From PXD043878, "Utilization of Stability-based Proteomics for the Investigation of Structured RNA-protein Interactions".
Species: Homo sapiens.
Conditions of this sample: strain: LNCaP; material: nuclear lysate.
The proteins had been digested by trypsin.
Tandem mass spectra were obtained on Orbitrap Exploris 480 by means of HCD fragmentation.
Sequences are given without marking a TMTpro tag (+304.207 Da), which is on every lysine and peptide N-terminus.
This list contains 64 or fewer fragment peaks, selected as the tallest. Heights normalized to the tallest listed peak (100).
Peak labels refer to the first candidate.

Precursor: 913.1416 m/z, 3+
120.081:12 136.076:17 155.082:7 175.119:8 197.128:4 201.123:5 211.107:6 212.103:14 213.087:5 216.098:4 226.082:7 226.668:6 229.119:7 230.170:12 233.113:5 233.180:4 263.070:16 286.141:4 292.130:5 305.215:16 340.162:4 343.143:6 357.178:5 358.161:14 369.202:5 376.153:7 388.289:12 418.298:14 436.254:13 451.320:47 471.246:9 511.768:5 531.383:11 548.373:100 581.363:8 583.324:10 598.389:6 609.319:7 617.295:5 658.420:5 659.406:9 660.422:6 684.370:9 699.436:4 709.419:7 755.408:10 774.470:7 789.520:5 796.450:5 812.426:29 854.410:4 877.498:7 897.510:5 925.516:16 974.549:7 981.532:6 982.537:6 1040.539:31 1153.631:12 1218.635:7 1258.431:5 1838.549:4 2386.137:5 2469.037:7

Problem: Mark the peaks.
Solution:
451.320,y1 +K
548.373,y2 +P
789.520,y4 +LQ
436.254,b1 +M
583.324,b2 +F
684.370,b3 +T
755.408,b4 +A
812.426,b5 +G
925.516,b6 +I
1040.539,b7 +D
1153.631,b8 +L
658.420,y3-H2O
659.406,y3-NH3
201.123,int ID-CO
229.119,int ID
263.070,int M[+15.9949]D
286.141,int GID
357.178,int AGID
376.153,int DLM[+15.9949]
120.081,immonium F
305.215,intact tag

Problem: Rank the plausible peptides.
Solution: MFTAGIDLM[+15.9949]DM[+15.9949]ASDILQPK (near certain)

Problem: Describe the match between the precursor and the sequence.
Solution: With a calculated m/z of 913.1417, the error comes to -0.1 ppm.

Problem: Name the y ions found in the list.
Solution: y1, y2 and y4.